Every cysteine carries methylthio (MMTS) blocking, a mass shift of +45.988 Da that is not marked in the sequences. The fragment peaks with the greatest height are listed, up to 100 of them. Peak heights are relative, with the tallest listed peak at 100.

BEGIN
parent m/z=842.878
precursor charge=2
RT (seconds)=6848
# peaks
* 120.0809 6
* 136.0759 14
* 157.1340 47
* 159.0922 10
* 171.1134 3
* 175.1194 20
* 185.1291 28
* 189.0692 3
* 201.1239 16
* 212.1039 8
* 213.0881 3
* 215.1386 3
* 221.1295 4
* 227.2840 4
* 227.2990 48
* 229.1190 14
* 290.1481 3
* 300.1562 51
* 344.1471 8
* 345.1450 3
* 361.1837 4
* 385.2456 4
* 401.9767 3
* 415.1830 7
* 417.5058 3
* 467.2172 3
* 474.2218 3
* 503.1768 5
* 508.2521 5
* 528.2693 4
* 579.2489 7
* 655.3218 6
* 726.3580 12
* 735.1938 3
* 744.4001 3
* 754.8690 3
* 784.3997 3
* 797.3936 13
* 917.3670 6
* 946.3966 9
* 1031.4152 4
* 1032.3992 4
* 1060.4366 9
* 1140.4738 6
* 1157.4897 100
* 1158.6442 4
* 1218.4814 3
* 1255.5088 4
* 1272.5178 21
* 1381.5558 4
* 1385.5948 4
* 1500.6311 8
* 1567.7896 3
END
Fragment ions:
| m/z | ion |
|---|---|
| 175.1194 | y1 |
| 290.1481 | y2 |
| 361.1837 | y3 |
| 508.2521 | y4 |
| 655.3218 | y5 |
| 726.3580 | y6 |
| 797.3936 | y7 |
| 946.3966 | y8 |
| 1060.4366 | y9 |
| 1157.4897 | y10 |
| 579.2489 | y10++ |
| 1272.5178 | y11 |
| 1385.5948 | y12 |
| 1500.6311 | y13 |
| 185.1291 | b2 |
| 300.1562 | b3 |
| 528.2693 | b5 |
| 1140.4738 | y10-NH3 |
| 157.1340 | a2 |
| 201.1239 | internal-ID-CO |
| 212.1039 | internal-PN |
| 213.0881 | internal-DP |
| 229.1190 | internal-ID |
| 344.1471 | internal-DLD |
| 503.1768 | internal-PNCAA |
| 120.0809 | immonium F |
What it could be:
  AIDLDPNCAAFFADR [near certain, 99%]
PTMs: only the fixed ones
Explained intensity: 72%
Bonds covered: 13 of 14
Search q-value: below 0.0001
Neutral mass: 1683.741 Da
Residues the ladder does not order: A1-I2

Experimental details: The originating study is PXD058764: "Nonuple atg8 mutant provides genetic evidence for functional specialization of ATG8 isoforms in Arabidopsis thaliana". The sample under study is from Arabidopsis thaliana. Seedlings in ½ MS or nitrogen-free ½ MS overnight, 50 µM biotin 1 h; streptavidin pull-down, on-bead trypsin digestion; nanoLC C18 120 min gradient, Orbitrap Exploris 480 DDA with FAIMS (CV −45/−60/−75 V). Recorded for this sample: strain: Col-0; material: seedlings, 7-day-old; extract: streptavidin pull-down of biotinylated proteins, on-bead trypsin digest. Cleavage enzyme: trypsin. Mass spectrometer: Orbitrap Exploris 480. Fragmentation method: HCD.